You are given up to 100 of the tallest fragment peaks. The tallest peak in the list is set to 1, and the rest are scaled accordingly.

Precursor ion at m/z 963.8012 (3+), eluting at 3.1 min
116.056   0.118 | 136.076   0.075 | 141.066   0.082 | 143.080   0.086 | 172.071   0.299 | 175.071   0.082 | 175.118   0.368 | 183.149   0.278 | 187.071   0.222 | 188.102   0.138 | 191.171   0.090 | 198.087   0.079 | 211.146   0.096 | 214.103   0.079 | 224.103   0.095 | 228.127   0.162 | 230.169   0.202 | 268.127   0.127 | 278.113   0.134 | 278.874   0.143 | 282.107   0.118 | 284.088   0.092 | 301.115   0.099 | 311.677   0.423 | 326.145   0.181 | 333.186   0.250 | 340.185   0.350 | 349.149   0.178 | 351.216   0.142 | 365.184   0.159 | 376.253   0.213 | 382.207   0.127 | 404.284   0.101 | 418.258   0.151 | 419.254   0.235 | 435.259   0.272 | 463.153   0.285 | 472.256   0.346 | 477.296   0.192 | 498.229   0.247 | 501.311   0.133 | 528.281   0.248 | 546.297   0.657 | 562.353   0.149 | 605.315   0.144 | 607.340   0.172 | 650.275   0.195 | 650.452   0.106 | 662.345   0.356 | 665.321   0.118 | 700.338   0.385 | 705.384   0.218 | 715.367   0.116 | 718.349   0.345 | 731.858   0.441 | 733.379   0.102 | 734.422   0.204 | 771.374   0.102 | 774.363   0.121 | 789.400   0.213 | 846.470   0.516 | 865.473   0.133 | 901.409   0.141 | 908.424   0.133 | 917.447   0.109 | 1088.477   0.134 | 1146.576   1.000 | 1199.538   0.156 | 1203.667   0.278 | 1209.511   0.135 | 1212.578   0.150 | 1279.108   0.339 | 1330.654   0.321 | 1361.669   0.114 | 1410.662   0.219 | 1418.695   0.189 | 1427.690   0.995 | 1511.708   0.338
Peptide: (tmtpro)-NEGQLNGETNTPIEGNQAGDAAASAR
Certainty: confident, 99%
Molecular formula: C110[13C]7H190N36[15N]2O47 | Explained intensity: 50% | Bond coverage: 14 of 25 | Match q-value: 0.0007 | Protein: Protein SON (SON, P18583) | Protein positions: 29-54 | Taxon: Homo sapiens | Precursor neutral mass: 2888.382 Da | Residues whose order the peaks leave open: E2-G3, N6-E8, T9-N10, I13-N16, G19-D20, S24-A25
Assignments: 175.118 [y1] | 333.186 [y3] | 546.297 [y6] | 718.349 [y8] | 789.400 [y9] | 917.447 [y10] | 1330.654 [y14] | 1427.690 [y15] | 419.254 [b1] | 605.315 [b3] | 733.379 [b4] | 846.470 [b5] | 1146.576 [b8] | 1361.669 [b10] | 528.281 [y6-18] | 700.338 [y8-18] | 771.374 [y9-18] | 1199.538 [y13-18] | 1410.662 [y15-17] | 1511.708 [y16-17] | 715.367 [b4-18] | 705.384 [a4] | 143.080 [int. AA] | 172.071 [int. NG] | 183.149 [int. PI-28] | 187.071 [int. EG] | 211.146 [int. PI] | 301.115 [int. NGE] | 340.185 [int. PIE]

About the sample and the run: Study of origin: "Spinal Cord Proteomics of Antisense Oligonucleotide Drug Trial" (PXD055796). The sample derives from Homo sapiens. The sample: run type: fraction series; material: spinal cord tissue; extract: high-pH reversed-phase peptide fraction; fraction: 23. Digestion of the proteins employed trypsin. Acquired on Orbitrap Astral with HCD.